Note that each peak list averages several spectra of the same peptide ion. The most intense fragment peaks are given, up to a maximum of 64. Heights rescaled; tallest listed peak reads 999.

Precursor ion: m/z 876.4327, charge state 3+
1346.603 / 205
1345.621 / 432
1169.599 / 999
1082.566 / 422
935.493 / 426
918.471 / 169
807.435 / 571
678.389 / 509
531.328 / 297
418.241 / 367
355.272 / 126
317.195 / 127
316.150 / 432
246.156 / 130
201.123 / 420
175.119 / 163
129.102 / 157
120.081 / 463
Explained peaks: 175.119 = y1 +R | 246.156 = y2 +A | 317.195 = y3 +A | 418.241 = y4 +T | 531.328 = y5 +L | 678.389 = y6 +F | 807.435 = y7 +E | 935.493 = y8 +Q | 1082.566 = y9 +F | 1169.599 = y10 +S | 355.272 = b3 +KLI | 1345.621 = b13 | 918.471 = y8-NH3 | 201.123 = internal IS | 316.150 = internal SEV | 120.081 = imm F | 1346.603 = b13 isotope
Best hit: KLISEVDSDGDGEISFQEFLTAAR
Confidence: near certain, 99%
Other candidates: none in contention
PTMs: none; Formula: C114H179N29O42; Residues the ladder does not order: K1-I3, S4-E13

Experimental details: The sample is from Homo sapiens. Fragmented using HCD.